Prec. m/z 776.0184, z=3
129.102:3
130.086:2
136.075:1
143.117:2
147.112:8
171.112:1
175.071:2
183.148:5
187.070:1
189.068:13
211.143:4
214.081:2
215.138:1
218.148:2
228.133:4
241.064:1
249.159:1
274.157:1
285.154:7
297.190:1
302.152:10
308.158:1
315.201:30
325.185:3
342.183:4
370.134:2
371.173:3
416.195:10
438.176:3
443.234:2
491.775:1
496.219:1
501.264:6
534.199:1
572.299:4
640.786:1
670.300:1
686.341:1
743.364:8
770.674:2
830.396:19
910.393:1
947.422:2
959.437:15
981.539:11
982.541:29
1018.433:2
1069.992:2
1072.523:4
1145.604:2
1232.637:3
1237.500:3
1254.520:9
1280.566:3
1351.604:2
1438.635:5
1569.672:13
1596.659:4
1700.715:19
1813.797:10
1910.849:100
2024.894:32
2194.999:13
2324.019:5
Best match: MGINPIMMSAGELESGNAGEPAK, carrying a sodium ion in place of a proton (+21.982 Da) at an undetermined site
Posterior probability: 90%
Annotation: y1-H2O+ 129.102 | y1-NH3+ 130.086 | int GI-CO 143.117 | y1+ 147.112 | int GI 171.112 | int PI-CO 183.148 | int GE 187.070 | b2+ 189.068 | int PI 211.143 | y2+ 218.148 | int IN 228.133 | a3+ 274.157 | int GIN 285.154 | y3-H2O+ 297.190 | b3+ 302.152 | y3+ 315.201 | int INP 325.185 | int PIM 342.183 | b4+ 416.195 | b5-NH3+ 496.219 | y5+ 501.264 | y6+ 572.299 | y13++ 640.786 | y7+ 686.341 | y8+ 743.364 | y9+ 830.396 | y19-NH3++ 947.422 | y10+ 959.437 | y11+ 1072.523 | b12-NH3+ 1237.500 | b12+ 1254.520 | y13+ 1280.566 | y14+ 1351.604 | y15+ 1438.635 | y16+ 1569.672 | y17+ 1700.715 | y18+ 1813.797 | y19+ 1910.849 | y20+ 2024.894 | y22+ 2194.999

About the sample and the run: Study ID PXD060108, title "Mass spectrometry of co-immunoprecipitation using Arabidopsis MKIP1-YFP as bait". The sample derives from Arabidopsis thaliana. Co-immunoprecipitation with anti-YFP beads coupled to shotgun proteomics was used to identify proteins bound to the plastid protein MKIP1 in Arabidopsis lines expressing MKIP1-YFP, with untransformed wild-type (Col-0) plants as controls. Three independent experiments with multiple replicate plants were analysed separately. Sample details: strain: Col-0; extract: anti-YFP co-immunoprecipitate. Digestion was done with trypsin. Analysis was carried out on Q Exactive. Fragments with a clear isotope pattern were recalculated as singly charged ions.